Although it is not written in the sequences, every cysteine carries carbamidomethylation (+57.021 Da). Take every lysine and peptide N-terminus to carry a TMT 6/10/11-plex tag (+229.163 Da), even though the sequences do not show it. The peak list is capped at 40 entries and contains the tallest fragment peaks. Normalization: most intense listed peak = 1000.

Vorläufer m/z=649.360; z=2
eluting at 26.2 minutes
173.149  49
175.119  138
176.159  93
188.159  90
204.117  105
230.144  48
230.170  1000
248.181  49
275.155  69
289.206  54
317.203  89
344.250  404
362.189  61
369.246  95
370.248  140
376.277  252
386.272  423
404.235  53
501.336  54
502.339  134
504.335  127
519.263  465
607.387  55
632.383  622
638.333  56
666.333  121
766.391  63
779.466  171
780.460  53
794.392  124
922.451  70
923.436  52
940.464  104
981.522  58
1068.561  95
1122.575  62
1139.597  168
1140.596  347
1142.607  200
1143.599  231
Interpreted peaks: 230.170: tag ion, 289.206: a1, 317.203: b1, 376.277: y1, 404.235: b2, 504.335: y2, 519.263: b3, 638.333: a4, 666.333: b4, 766.391: a5, 779.466: y4, 794.392: b5, 922.451: b6, 981.522: y6
Potential peptides:
- SSDFQQK, almost certain
Mods: only the fixed ones
Elemental formula: C51[13C]8H94N12[15N]2O18
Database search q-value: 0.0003
Organism: Mus musculus
Termini: one end was not made by the enzyme

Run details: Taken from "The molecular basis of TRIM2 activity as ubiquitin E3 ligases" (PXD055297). Species listed for the study: Homo sapiens and Mus musculus. Recorded for this sample: method: TMT isobaric labelling, high pH reversed-phase fractionation, nanoLC-MS/MS DDA; fraction: fraction 10. Digested with trypsin. Fragmentation was carried out by HCD.